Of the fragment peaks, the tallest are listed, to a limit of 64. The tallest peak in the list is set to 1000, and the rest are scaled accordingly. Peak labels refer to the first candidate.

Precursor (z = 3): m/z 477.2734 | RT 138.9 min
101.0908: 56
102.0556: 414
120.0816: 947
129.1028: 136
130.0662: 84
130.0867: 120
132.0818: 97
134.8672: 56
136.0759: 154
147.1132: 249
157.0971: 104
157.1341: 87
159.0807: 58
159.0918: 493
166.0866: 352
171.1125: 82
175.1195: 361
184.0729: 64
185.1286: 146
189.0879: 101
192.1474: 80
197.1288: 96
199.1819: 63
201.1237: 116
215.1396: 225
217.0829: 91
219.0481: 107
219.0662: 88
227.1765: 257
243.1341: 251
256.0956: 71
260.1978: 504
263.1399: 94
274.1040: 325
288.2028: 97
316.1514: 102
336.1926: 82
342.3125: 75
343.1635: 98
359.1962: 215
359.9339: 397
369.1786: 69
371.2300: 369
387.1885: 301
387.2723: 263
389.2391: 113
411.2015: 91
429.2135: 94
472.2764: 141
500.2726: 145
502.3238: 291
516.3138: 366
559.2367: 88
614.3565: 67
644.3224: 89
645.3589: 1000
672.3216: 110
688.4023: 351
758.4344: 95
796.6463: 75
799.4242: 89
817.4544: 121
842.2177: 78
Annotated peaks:
147.1132: y1 +K
260.1978: y2 +I
389.2391: y3 +E
502.3238: y4 +I
688.4023: y5 +W
817.4544: y6 +E
185.1286: b2 +LA
387.1885: b4 +SD
500.2726: b5 +L
129.1028: y1-H2O
130.0867: y1-NH3
371.2300: y3-H2O
336.1926: y5-NH3++
369.1786: b4-H2O
157.1341: a2
359.1962: a4
472.2764: a5
256.0956: internal-ASD-H2O
274.1040: internal-ASD
316.1514: internal-SDL
411.2015: internal-LEW-H2O
429.2135: internal-LEW
102.0556: imm E
159.0918: imm W
Proposed peptide: LASDLLEWIEIK (99%)
Modifications: none
Formula: C67H108N14O20
Cleavages seen: 9 of 11
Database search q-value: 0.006
Organism: Nematostella vectensis
Measured neutral mass: 1428.798 Da
Residues the ladder does not order: L1-A2, S3-D4

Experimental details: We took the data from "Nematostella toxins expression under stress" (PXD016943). Organism: Nematostella vectensis. Sample details: material: whole polyps (3 females pooled); strain: North Carolina population; treatment: control (20 °C, normal conditions). The protease here was trypsin. Setup: Q Exactive, HCD.